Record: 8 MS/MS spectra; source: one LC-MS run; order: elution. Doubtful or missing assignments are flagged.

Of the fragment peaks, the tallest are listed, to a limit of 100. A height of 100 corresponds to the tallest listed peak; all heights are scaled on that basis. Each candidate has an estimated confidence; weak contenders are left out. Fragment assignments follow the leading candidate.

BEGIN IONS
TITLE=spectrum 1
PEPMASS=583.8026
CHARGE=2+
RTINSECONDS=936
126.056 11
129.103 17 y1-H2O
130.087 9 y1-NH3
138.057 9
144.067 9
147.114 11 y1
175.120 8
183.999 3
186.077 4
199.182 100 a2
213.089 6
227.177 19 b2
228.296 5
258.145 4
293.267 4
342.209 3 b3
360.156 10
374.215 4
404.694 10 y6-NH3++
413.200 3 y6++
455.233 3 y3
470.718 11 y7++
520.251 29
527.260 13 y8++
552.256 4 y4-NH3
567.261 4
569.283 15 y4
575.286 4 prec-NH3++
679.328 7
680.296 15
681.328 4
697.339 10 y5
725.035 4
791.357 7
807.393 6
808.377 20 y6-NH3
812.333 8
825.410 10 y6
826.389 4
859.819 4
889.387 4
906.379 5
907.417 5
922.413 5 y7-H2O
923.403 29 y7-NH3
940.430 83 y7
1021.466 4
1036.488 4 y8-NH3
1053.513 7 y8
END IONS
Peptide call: LIDQQNH[Carbamidomethyl]NK
Probability: 75%
Close rivals: n/a
Neutral mass: 1165.591 Da

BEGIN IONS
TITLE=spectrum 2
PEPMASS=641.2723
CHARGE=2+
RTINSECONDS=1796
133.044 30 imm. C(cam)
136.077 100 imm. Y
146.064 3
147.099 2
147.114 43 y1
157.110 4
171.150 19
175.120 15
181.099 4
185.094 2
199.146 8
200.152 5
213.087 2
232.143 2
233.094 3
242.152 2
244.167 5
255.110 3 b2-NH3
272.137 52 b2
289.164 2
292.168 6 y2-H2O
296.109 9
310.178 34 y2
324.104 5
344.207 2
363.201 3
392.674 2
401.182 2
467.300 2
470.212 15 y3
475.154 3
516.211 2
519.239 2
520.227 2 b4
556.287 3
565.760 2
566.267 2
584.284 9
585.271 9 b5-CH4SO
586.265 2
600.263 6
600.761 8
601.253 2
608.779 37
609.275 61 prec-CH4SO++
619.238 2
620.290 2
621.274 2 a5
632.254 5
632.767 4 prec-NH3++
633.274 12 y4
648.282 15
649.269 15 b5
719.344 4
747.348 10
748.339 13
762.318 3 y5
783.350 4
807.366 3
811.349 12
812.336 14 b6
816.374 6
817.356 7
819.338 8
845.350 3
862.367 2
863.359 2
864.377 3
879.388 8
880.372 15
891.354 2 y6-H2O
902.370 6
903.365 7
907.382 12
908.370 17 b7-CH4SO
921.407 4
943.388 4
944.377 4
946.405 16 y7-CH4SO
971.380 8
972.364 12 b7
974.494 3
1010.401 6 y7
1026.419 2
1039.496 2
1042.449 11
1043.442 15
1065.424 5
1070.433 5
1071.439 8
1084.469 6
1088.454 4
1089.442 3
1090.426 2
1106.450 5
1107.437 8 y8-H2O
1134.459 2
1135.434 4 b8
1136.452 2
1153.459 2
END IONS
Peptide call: RN[Deamidated]TM[Oxidation]EYC[Carbamidomethyl]YK
Probability: 99%
Close rivals: n/a
Formula: C53H80N14O19S2
Bonds covered: 6 of 8
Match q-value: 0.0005
Neutral mass: 1280.530 Da

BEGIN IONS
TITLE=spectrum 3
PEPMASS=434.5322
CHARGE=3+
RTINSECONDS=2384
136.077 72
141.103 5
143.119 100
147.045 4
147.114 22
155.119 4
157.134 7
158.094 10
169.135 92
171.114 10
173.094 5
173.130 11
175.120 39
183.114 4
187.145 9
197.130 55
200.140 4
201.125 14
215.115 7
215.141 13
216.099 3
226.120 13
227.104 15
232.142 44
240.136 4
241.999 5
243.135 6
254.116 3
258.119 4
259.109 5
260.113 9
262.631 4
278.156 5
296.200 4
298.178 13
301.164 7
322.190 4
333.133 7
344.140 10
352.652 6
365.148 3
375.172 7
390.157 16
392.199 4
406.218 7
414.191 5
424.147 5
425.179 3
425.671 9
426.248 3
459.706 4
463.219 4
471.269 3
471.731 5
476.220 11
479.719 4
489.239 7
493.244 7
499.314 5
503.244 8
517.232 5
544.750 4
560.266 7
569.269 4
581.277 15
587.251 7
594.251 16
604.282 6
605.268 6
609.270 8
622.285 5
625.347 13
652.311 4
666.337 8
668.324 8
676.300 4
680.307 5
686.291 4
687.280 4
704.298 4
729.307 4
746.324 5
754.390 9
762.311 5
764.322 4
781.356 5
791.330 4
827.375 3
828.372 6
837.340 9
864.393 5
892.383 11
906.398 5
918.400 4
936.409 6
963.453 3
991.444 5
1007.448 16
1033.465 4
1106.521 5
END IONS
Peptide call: not identified
Neutral mass: 1300.575 Da

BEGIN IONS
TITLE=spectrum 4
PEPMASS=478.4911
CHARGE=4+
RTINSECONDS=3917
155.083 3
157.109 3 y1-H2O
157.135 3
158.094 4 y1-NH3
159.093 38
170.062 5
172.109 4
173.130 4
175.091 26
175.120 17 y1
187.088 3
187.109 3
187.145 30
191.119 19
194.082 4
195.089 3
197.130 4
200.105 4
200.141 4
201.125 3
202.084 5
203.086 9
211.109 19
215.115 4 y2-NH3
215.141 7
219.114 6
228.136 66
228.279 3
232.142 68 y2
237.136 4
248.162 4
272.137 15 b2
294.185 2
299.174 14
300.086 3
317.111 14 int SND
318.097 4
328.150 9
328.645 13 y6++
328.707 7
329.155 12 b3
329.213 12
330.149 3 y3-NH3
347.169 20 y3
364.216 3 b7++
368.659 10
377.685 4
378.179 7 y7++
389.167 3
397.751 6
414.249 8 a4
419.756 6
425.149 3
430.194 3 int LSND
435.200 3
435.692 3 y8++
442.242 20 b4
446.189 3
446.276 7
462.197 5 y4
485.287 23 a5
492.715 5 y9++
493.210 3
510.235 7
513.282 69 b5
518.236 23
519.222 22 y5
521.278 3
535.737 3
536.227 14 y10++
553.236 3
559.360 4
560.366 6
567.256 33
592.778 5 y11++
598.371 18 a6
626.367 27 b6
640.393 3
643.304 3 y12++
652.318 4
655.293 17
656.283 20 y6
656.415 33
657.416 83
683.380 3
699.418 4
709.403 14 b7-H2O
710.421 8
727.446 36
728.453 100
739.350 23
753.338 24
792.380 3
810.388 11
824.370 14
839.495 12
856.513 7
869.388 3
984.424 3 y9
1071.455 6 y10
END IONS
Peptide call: RDGLALTLSNDVHGN[Deamidated]DGR
Probability: 55%
Close rivals: RDGLALTLSN[Deamidated]DVHGNDGR, 45%
The doubt is over which residue is modified.
Neutral mass: 1909.935 Da

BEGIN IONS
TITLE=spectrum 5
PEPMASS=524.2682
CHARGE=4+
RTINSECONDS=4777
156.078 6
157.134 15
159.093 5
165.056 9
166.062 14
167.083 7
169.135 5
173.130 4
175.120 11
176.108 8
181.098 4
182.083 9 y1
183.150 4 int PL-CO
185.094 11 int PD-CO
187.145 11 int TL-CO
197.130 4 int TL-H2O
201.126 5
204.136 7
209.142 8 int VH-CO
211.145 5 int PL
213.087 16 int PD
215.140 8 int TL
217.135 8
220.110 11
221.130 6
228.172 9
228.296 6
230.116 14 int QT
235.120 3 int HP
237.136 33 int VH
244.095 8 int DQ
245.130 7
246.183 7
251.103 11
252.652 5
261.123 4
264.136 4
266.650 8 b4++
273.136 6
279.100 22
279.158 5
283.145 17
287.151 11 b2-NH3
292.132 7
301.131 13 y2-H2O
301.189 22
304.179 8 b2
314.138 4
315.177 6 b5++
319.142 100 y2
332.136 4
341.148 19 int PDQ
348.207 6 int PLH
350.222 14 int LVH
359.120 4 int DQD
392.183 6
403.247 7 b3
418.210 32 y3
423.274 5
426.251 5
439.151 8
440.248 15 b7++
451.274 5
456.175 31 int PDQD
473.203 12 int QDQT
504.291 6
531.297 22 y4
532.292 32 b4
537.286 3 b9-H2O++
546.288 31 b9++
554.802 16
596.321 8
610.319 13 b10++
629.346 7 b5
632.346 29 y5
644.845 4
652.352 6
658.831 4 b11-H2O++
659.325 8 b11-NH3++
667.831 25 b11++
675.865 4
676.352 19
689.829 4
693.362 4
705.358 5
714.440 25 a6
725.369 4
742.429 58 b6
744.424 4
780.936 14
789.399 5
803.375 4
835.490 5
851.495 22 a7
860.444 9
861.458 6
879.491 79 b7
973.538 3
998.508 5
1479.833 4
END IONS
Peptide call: FRVEPLHPDQDQTLVHY
Probability: 99%
Close rivals: n/a
Formula: C95H140N26O28
Bonds covered: 14 of 16
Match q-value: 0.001
Neutral mass: 2093.044 Da

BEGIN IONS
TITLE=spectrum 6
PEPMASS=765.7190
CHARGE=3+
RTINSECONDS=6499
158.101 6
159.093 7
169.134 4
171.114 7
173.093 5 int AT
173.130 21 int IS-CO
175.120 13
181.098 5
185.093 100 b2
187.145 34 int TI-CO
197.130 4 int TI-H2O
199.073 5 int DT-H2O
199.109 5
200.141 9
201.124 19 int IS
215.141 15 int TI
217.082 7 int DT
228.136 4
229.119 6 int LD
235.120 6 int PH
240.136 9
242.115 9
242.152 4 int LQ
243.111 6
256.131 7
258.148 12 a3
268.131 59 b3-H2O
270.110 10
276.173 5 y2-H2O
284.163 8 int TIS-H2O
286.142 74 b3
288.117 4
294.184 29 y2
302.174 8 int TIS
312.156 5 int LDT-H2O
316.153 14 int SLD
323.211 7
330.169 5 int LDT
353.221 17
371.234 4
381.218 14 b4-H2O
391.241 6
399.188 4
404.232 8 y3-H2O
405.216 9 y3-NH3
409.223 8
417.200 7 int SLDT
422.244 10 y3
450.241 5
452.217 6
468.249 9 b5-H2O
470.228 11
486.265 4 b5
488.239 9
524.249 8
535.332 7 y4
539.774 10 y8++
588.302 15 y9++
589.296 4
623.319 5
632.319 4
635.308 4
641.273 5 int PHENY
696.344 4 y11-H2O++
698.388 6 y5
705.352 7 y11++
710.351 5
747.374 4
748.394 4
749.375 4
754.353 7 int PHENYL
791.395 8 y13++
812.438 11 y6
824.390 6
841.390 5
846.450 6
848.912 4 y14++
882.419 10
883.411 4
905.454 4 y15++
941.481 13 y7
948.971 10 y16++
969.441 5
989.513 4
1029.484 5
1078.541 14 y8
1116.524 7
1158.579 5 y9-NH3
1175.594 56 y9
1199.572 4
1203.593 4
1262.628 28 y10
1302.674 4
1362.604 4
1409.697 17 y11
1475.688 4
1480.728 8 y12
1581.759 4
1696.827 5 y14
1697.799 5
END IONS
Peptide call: [Delta:H(2)C(2)]-SATISLDTAFSPHENYLQFK
Probability: 90%
Close rivals: n/a
Bonds covered: 17 of 19
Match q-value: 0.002
Neutral mass: 2294.135 Da

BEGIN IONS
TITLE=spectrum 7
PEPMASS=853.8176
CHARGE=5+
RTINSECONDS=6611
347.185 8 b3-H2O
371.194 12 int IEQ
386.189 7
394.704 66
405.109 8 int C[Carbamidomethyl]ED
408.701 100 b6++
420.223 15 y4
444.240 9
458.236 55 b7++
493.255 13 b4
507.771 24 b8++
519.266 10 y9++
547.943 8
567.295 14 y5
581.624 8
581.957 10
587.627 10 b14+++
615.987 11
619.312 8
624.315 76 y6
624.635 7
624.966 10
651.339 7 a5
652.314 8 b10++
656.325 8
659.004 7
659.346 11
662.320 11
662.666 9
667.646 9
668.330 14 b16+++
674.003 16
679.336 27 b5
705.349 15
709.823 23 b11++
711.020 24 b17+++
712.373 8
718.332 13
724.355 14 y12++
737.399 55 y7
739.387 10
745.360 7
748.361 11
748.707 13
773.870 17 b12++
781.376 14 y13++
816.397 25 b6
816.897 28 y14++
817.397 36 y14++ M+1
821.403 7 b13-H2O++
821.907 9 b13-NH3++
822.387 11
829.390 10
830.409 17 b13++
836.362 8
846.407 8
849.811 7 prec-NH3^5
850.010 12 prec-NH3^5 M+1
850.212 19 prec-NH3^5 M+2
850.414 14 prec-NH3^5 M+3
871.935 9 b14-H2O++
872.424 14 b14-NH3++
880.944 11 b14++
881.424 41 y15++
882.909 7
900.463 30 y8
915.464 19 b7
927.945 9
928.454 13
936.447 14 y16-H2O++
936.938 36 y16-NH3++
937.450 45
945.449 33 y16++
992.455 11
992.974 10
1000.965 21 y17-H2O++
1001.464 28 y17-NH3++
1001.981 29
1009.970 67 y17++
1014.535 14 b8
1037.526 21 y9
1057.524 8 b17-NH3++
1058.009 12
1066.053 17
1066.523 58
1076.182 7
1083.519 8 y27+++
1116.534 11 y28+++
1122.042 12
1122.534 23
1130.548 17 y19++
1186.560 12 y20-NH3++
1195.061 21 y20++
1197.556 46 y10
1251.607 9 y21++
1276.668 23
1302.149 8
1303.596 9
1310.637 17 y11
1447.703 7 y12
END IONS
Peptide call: HLNQWHVVC[Carbamidomethyl]EDKLTIEQIEQEANHIC[Carbamidomethyl]HYLGFSSAR isolated at M+3
Probability: 99%
Close rivals: n/a
Formula: C186H281N55O57S2
Bonds covered: 27 of 34
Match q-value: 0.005
Neutral mass: 4264.052 Da (M+3 peak)

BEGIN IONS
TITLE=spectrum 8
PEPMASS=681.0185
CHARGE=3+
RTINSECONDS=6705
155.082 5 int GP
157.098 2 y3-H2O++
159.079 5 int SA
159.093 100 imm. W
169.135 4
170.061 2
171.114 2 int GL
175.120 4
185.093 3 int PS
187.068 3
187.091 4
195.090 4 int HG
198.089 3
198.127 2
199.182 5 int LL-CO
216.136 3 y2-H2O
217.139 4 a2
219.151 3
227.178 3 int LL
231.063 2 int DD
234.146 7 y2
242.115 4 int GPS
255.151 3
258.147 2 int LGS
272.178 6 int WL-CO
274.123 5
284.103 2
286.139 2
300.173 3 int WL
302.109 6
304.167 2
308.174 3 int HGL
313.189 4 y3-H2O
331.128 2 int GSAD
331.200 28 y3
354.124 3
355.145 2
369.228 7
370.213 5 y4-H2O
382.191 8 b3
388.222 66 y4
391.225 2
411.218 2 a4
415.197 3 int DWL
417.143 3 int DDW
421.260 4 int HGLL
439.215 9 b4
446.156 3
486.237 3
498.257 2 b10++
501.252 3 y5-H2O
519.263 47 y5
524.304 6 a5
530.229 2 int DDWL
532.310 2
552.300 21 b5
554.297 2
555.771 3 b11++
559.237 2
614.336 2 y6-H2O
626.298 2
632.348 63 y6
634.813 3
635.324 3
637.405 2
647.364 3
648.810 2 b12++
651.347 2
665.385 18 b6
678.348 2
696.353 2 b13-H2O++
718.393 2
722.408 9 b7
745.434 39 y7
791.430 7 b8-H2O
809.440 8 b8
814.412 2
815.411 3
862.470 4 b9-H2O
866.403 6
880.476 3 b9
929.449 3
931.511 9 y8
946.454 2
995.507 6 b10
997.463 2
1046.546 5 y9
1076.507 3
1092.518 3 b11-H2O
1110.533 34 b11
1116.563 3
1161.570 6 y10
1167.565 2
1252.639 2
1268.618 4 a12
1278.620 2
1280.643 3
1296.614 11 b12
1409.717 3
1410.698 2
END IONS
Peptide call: LMHGLLGSADDWLLMGPSK
Probability: 99%
Close rivals: n/a
Formula: C91H145N23O26S2
Bonds covered: 15 of 18
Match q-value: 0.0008
Protein match: Egg-specific protein (693022, Q17219)
Neutral mass: 2040.034 Da

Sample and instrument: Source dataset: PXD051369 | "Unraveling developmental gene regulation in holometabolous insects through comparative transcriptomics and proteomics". Material from Bombyx mori was analysed. Conditions of this sample: material: whole animal; time: egg, freshly laid (white); stage: egg. Peptides were produced with trypsin as the protease. Data were collected with HCD fragmentation on Orbitrap Exploris 480.